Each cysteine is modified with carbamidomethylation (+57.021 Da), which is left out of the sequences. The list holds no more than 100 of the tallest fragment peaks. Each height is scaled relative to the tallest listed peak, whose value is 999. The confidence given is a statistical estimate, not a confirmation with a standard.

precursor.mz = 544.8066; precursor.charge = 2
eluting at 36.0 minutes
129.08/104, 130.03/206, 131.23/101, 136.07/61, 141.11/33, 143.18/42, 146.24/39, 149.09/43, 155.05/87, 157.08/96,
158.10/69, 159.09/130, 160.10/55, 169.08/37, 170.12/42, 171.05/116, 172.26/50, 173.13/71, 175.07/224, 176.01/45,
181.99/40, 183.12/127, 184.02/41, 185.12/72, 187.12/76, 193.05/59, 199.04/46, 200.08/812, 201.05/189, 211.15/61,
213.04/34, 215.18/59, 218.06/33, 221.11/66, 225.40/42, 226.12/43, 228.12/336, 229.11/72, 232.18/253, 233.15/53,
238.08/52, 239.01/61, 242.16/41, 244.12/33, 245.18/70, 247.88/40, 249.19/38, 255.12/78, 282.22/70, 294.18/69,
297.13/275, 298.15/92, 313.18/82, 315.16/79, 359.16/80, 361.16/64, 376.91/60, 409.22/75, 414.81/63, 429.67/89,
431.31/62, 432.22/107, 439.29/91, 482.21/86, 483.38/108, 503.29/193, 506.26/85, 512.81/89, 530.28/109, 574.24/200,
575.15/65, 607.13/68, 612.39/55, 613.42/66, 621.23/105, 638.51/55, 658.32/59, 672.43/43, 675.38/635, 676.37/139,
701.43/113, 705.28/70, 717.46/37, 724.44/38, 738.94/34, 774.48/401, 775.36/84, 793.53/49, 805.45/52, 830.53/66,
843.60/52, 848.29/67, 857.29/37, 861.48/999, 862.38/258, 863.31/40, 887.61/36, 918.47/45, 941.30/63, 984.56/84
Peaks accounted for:
861.48,y9+
200.08,a2+
675.38,y7+
774.48,y8+
228.12,b2+
297.13,b3-H2O+
862.38,y9+ M+1
175.07,y1+
574.24,y6+
503.29,y5+
676.37,y7+ M+1
432.22,y4+
157.08,y1-H2O+
775.36,y8+ M+1
315.16,b3+
575.15,y6+ M+1
361.16,y3+
211.15,b2-NH3+
658.32,y7-NH3+
244.12,y2-H2O+
Possible identities:
  NLSVTAAAVSR (prob. 0.99)
Chemical formula: C45H81N15O16
Theoretical neutral mass: 1087.5986 Da
Precursor error: +0.1 ppm
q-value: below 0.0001
Species: Mycolicibacterium smegmatis
Measured neutral mass: 1087.599 Da
Order not fixed by the main ion series: N1-L2, V9-S10

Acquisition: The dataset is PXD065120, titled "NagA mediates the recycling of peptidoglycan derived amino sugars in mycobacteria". Derived from Mycolicibacterium smegmatis. Sample details: material: whole cells; medium: Middlebrook 7H9; time: mid-exponential phase (OD600 0.8); genotype: nagA deletion mutant. The protein sample was treated with trypsin for digestion. Instrument = Orbitrap Fusion. MS2 resolution: low (0.5 m/z tolerance).